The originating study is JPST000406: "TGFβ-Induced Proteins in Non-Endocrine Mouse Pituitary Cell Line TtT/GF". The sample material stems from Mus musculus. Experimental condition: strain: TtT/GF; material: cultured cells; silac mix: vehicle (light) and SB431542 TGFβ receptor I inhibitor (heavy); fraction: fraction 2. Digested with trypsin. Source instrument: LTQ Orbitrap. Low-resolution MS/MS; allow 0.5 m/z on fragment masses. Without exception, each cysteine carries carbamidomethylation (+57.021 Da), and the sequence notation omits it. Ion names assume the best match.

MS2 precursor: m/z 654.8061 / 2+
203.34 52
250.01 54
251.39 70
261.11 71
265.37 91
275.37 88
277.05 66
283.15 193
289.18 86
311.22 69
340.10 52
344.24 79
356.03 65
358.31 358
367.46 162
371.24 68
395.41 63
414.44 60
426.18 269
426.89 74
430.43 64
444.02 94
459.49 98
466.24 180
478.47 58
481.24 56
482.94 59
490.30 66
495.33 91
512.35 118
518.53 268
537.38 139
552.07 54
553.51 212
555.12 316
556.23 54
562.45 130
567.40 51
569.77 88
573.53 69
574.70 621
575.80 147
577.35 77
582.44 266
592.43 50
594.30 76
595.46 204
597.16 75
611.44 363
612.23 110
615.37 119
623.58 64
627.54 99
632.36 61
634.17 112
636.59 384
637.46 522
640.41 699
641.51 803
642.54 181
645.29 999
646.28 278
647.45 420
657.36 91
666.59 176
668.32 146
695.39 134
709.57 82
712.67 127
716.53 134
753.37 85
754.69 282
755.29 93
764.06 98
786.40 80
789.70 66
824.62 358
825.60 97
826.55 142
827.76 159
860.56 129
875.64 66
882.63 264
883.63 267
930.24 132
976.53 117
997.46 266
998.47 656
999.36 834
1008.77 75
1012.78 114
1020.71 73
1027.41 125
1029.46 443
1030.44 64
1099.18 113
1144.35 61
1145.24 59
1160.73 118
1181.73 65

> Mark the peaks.
641.51 -> y6, 754.69 -> y7 +I, 573.53 -> y10^2 +FDE, 555.12 -> b4, 668.32 -> b5 +I, 755.29 -> b6 +S, 283.15 -> a2, 426.18 -> b3 or y4, 537.38 -> b4-H2O or y5-NH3, 883.63 -> y8 or b7, 998.47 -> y9 or b8, 556.23 -> b4 isotope, 642.54 -> y6 isotope

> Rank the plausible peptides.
{"YFDEISQDTGK(+6)": "firm"}

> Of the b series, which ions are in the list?
b4, b5 and b6.

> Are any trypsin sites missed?
No.

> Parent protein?
Eukaryotic peptide chain release factor subunit 1 (Etf1, Q8BWY3), residues 290 to 300.